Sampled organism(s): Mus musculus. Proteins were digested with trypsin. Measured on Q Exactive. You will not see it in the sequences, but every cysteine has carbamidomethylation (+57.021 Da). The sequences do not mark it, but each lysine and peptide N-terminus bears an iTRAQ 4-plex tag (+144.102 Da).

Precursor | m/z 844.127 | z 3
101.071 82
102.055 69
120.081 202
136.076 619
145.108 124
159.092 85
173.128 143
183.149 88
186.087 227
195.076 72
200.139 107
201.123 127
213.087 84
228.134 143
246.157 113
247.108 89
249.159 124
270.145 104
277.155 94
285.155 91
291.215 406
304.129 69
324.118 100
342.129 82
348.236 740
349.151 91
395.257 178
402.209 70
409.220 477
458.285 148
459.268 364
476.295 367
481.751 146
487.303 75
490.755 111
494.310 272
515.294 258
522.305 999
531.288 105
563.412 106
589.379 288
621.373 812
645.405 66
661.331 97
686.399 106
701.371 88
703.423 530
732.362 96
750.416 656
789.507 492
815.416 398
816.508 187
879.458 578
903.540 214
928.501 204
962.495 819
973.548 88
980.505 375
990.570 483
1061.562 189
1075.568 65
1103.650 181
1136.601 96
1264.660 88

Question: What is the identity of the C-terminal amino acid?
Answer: Lysine [K].

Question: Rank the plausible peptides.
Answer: TYIVEETVGQYLSSINLQGK
Posterior probability: 0.99

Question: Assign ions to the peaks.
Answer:
immonium Q 101.071
immonium E 102.055
immonium Y 136.076
whole tag 145.108
int(TV-CO) 173.128
int(GQ) 186.087
int(IN-CO) 200.139
int(TV) 201.123
int(IN) 228.134
b1 246.157
int(YI-CO) 249.159
int(YI) 277.155
int(VGQ) 285.155
y1 291.215
y2 348.236
int(GQY) 349.151
b2 409.220
y3-H2O 458.285
y3-NH3 459.268
y3 476.295
a3 494.310
b3 522.305
y4 589.379
b4 621.373
y5-NH3 686.399
y5 703.423
b5 750.416
y6 816.508
b6 879.458
y7 903.540
b7-H2O 962.495
y8-NH3 973.548
b7 980.505
y8 990.570
y9 1103.650
b9 1136.601
b10 1264.660

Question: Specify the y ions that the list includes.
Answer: y1, y2, y3, y4, y5, y6, y7, y8 and y9.

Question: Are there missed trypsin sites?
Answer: It has none.

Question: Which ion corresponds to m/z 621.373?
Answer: The ion b4 accounts for m/z 621.373: the first 4 residues (TYIV), charge 1+.